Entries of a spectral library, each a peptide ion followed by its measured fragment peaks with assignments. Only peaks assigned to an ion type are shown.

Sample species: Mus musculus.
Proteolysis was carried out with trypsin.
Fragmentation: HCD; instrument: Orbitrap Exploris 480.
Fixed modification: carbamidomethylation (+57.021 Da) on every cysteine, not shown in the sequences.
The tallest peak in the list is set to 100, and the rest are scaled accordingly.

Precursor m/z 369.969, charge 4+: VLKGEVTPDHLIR
	110.071 (I=60) "imm(H)"
	112.087 (I=13) "imm(R-NH3)"
	175.119 (I=100) "y1"
	185.165 (I=11) "a2"
	269.677 (I=24) "y4++"
	286.141 (I=15) "internal GEV"
	288.203 (I=20) "y2"
	375.716 (I=37) "y6++"
	401.287 (I=29) "y3"
	422.241 (I=12) "y11+++"
	426.242 (I=20) "y7++"
	538.349 (I=39) "y4"
	624.343 (I=24) "y11-NH3++"
	653.370 (I=24) "y5"
	750.423 (I=62) "y6"
	851.472 (I=13) "y7"
Assignment confidence: very strong, 99%

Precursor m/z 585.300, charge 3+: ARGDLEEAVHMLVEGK
	110.071 (I=100) "imm(H)"
	129.102 (I=98) "y1-H2O"
	130.086 (I=30) "y1-NH3"
	147.113 (I=43) "y1"
	186.122 (I=12) "y2-H2O"
	204.134 (I=42) "y2"
	315.167 (I=15) "y3-H2O"
	407.217 (I=26) "y7++"
	539.767 (I=74) "b10++"
	545.332 (I=14) "y5"
	605.285 (I=33) "b11++"
	642.320 (I=21) "b6"
	661.829 (I=22) "b12++"
	676.368 (I=23) "y6"
	771.360 (I=31) "b7"
	813.429 (I=27) "y7"
	842.401 (I=44) "b8"
	913.476 (I=26) "a9"
	941.468 (I=67) "b9"
Assignment confidence: very strong, 99%